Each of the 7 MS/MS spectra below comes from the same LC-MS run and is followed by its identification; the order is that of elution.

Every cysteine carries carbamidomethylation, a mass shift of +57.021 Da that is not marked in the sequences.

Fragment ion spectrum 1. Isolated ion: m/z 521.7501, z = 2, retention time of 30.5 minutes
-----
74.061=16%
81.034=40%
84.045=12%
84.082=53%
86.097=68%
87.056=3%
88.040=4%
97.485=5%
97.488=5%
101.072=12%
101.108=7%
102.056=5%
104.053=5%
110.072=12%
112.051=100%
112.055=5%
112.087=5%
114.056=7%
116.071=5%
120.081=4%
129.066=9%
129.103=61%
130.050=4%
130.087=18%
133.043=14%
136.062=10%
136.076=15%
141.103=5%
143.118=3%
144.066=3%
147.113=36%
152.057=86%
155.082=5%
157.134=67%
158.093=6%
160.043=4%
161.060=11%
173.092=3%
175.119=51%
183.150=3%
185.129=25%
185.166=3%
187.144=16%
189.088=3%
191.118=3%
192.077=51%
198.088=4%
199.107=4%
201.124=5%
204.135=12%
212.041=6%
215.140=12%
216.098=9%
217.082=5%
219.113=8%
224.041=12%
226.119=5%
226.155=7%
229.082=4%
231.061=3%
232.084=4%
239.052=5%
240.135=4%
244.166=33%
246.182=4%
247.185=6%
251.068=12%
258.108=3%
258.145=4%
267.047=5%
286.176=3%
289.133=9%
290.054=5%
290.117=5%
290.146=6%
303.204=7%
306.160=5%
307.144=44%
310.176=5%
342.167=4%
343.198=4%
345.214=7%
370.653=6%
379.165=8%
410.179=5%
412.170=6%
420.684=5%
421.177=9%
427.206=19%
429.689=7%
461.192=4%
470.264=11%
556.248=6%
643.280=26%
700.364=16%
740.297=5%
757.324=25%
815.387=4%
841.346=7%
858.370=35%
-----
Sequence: ALTNSEHDR
P(correct): 99%
Precursor error: +1.6 ppm
Assigned peaks:
y1 175.12
y2 290.15
y3 427.21
y4 556.25
y5 643.28
y6 757.32
y6++ 379.17
y7 858.37
y7++ 429.69
b2 185.13
b3 286.18
y1-NH3 158.09
y3-NH3 410.18
y6-NH3 740.30
y6-NH3++ 370.65
y7-NH3 841.35
y7-H2O++ 420.68
y7-NH3++ 421.18
a2 157.13
imm. T 74.06
imm. E-H2O 84.05
imm. L/I 86.10
imm. N 87.06
imm. D 88.04
imm. E 102.06
imm. H 110.07
imm. R-NH3 112.09

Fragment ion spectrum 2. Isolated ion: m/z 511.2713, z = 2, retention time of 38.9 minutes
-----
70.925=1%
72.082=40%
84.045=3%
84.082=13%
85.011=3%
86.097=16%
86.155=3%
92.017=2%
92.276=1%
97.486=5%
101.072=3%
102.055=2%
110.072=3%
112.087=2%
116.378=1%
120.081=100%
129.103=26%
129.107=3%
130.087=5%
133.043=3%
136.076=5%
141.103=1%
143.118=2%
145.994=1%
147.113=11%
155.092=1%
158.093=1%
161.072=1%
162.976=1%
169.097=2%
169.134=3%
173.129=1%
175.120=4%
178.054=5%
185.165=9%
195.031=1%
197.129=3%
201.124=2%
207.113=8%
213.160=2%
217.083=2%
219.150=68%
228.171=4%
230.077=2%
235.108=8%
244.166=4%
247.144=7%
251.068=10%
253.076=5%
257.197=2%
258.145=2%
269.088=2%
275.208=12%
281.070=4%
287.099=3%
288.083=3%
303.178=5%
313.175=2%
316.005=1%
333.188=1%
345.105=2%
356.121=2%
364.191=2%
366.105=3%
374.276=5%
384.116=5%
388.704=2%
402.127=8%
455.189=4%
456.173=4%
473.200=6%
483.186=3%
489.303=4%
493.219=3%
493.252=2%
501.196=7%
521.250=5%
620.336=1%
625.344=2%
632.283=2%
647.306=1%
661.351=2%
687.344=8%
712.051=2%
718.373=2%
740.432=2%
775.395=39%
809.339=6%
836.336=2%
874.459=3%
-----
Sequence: FVGGGDDVKK
P(correct): 99%
Precursor error: +3.9 ppm
Assigned peaks:
y1 147.11
y2 275.21
y3 374.28
y4 489.30
y6 661.35
y7 718.37
y8 775.40
y9 874.46
b2 247.14
y1-H2O 129.10
y1-NH3 130.09
y2-H2O 257.20
a2 219.15
internal-VK 228.17
internal-GGD 230.08
internal-GGGD 287.10
internal-GDD 288.08
internal-GGDD 345.11
imm. V 72.08
imm. K-NH3 84.08
imm. F 120.08

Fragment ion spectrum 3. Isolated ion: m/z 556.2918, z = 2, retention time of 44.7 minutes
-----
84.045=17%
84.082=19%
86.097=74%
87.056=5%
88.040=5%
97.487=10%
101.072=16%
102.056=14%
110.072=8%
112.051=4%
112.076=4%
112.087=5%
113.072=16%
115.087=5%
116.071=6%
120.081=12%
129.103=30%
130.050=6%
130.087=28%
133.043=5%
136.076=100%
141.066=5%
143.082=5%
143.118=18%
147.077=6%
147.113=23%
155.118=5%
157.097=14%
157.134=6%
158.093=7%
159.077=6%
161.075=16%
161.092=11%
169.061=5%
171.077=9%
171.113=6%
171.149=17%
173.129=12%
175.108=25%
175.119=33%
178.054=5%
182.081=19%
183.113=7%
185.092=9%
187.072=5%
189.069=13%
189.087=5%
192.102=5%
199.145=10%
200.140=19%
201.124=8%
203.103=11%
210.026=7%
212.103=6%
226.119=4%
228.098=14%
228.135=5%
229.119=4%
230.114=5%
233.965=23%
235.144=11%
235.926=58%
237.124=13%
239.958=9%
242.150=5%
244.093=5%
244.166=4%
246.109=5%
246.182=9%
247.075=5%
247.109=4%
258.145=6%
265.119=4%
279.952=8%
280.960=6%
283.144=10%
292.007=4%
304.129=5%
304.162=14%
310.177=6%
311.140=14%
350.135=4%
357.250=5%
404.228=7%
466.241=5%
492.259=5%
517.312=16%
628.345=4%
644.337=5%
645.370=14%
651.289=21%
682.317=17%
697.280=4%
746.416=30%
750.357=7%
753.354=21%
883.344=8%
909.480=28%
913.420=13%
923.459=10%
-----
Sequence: TTYTQLQTR
P(correct): 99%
Precursor error: +1.9 ppm
Assigned peaks:
y1 175.12
y3 404.23
y4 517.31
y5 645.37
y6 746.42
y7 909.48
b2 203.10
y1-NH3 158.09
y5-NH3 628.35
b2-H2O 185.09
a2 175.11
imm. Q-NH3 84.05
imm. L/I 86.10
imm. Q 101.07
imm. R-NH3 112.09
imm. Y 136.08

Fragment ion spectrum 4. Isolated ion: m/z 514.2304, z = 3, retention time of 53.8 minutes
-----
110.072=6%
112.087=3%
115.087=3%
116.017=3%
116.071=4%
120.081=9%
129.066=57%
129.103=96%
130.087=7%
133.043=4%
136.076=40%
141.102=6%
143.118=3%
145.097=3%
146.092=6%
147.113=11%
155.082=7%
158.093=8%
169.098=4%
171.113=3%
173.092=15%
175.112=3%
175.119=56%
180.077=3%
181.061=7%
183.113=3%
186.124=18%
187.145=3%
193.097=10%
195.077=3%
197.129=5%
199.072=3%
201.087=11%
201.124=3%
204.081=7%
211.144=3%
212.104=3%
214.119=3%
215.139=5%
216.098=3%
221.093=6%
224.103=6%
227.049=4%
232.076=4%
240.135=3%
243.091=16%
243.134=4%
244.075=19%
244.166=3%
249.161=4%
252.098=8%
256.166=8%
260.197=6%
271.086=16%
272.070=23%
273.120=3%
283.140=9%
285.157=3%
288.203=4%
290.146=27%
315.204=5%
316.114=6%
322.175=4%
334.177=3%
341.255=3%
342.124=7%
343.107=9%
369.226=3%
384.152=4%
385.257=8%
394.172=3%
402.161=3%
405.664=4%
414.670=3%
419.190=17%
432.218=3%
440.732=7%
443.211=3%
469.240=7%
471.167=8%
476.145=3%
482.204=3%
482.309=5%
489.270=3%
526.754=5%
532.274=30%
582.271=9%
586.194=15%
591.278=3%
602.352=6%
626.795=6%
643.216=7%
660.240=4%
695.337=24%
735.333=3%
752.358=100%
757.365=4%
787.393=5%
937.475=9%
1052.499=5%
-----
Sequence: QCAEDGKGYLEDR
P(correct): 99%
Precursor error: +4.5 ppm
Assigned peaks:
y1 175.12
y2 290.15
y3 419.19
y4 532.27
y5 695.34
y6 752.36
y7++ 440.73
y8 937.48
y8++ 469.24
y9 1052.50
y9++ 526.75
y10++ 591.28
y11++ 626.80
y1-NH3 158.09
y2-NH3 273.12
y3-NH3 402.16
y6-NH3 735.33
y7-NH3++ 432.22
y10-H2O++ 582.27
b2-H2O 271.09
b2-NH3 272.07
b3-H2O 342.12
b3-NH3 343.11
b4-H2O 471.17
b5-H2O 586.19
b6-H2O 643.22
b8-H2O++ 414.67
internal-AE-CO 173.09
internal-GK 186.12
internal-GY-CO 193.10
internal-AE 201.09
internal-CA-CO 204.08
internal-LE-CO 215.14
internal-GY 221.09
internal-CA 232.08
internal-LE 243.13
internal-AED 316.11
internal-GYL 334.18
internal-CAED 476.15
imm. R-NH3 112.09
imm. C(cam) 133.04
imm. Y 136.08

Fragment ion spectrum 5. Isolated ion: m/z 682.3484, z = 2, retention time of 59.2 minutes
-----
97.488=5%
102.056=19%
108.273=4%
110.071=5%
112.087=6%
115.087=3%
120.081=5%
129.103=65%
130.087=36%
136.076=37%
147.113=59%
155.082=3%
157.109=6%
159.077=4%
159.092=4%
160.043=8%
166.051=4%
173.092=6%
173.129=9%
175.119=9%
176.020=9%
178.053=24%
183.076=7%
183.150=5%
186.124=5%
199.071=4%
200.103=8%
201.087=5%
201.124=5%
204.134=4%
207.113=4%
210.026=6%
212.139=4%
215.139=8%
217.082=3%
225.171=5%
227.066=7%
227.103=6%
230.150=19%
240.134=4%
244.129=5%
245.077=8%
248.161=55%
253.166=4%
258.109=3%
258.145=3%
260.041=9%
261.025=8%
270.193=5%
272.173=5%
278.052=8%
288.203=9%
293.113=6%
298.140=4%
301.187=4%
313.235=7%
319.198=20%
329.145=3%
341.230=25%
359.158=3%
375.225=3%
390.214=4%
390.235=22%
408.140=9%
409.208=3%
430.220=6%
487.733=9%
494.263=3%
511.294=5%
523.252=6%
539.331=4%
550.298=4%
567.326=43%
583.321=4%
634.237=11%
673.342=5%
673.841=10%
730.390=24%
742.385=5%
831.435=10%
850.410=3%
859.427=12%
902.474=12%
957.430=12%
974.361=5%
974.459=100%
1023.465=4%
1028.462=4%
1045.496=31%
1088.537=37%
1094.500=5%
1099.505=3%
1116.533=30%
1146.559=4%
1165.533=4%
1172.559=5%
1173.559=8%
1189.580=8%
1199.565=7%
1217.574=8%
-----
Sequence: RLAPEYEDAATK
P(correct): 99%
Precursor error: +3.2 ppm
Assigned peaks:
y1 147.11
y2 248.16
y3 319.20
y4 390.24
y9 1023.47
y10 1094.50
b2 270.19
b3 341.23
b5 567.33
b6 730.39
b7 859.43
b7++ 430.22
b8 974.46
b8++ 487.73
b9 1045.50
b9++ 523.25
b10 1116.53
b11 1217.57
y1-H2O 129.10
y1-NH3 130.09
y2-H2O 230.15
y3-H2O 301.19
y11-H2O 1189.58
b2-NH3 253.17
b5-NH3 550.30
b8-NH3 957.43
b9-NH3 1028.46
b10-NH3 1099.51
b11-H2O 1199.57
a3 313.24
a5 539.33
a7 831.44
a10 1088.54
parent-H2O++ 673.34
internal-AT-H2O 155.08
internal-AT 173.09
internal-ED-CO 217.08
internal-ED-H2O 227.07
internal-PE 227.10
internal-AAT 244.13
internal-ED 245.08
internal-DAA 258.11
internal-EY 293.11
internal-APE 298.14
internal-DAAT 359.16
internal-YED 408.14
internal-PEYED 634.24
imm. E 102.06
imm. R-NH3 112.09
imm. Y 136.08

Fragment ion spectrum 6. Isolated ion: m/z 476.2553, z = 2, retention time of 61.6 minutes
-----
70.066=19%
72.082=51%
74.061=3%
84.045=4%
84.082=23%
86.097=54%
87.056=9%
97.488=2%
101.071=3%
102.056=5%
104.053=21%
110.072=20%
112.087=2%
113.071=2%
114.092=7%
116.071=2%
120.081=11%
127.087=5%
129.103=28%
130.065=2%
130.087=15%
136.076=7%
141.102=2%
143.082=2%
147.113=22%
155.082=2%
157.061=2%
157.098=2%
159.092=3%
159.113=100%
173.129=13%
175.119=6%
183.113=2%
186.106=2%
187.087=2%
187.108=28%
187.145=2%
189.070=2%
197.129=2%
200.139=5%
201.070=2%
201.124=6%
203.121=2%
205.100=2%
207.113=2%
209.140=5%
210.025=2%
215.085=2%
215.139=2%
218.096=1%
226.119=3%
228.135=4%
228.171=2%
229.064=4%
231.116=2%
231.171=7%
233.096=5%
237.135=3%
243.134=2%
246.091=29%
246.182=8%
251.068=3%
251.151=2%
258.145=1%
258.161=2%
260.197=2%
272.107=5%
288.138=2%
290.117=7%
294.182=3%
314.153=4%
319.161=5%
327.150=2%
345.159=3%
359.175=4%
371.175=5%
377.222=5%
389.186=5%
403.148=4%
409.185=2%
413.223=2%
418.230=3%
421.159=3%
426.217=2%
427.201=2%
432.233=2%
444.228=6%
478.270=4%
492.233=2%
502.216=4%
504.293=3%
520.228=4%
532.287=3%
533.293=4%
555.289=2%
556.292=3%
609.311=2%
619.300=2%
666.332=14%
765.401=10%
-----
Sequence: SVVGMTMVK
P(correct): 99%
Precursor error: +3.3 ppm
Assigned peaks:
y1 147.11
y2 246.18
y3 377.22
y4 478.27
y5 609.31
y6 666.33
y7 765.40
b2 187.11
y1-H2O 129.10
y1-NH3 130.09
y2-H2O 228.17
a2 159.11
internal-GMT-H2O 272.11
internal-VGM 288.14
internal-GMT 290.12
internal-VGMT 389.19
internal-GMTM 421.16
imm. V 72.08
imm. T 74.06
imm. K-NH3 84.08
imm. M 104.05

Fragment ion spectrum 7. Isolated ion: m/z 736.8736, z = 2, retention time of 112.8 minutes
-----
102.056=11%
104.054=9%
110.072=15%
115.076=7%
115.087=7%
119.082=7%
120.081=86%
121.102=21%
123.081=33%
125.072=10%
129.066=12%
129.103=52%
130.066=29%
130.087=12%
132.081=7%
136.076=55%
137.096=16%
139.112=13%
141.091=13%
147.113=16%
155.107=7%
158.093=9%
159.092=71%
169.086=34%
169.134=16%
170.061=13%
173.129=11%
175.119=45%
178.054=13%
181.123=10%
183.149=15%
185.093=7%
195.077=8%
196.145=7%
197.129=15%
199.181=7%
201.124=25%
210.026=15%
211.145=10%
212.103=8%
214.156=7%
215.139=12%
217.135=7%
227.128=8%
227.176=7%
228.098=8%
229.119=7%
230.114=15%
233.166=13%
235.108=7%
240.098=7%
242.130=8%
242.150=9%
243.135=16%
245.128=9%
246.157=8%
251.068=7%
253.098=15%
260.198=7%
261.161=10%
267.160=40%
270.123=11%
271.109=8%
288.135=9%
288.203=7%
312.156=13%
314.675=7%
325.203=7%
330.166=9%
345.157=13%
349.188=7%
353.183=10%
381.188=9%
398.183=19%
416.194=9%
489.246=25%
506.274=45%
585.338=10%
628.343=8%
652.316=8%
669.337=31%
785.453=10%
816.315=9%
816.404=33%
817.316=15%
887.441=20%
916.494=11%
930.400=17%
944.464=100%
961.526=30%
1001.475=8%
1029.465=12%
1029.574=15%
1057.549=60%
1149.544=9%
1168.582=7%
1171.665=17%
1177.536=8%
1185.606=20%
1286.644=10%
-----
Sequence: WTQLGAFYPFSR
P(correct): 99%
Precursor error: +5.3 ppm
Assigned peaks:
y1 175.12
y4 506.27
y5 669.34
y6 816.40
y7 887.44
y8 944.46
y9 1057.55
y10 1185.61
y11 1286.64
b2 288.14
b3 416.19
y1-NH3 158.09
y2-NH3 245.13
y4-NH3 489.25
y5-NH3 652.32
y10-NH3 1168.58
b2-H2O 270.12
b3-H2O 398.18
internal-GA 129.07
internal-TQ-H2O 212.10
internal-QL-CO 214.16
internal-TQ 230.11
internal-FS 235.11
internal-QL 242.15
imm. F 120.08
imm. Y 136.08
imm. W 159.09

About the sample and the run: Enzyme: trypsin. Spectra were recorded on Q Exactive using HCD fragmentation.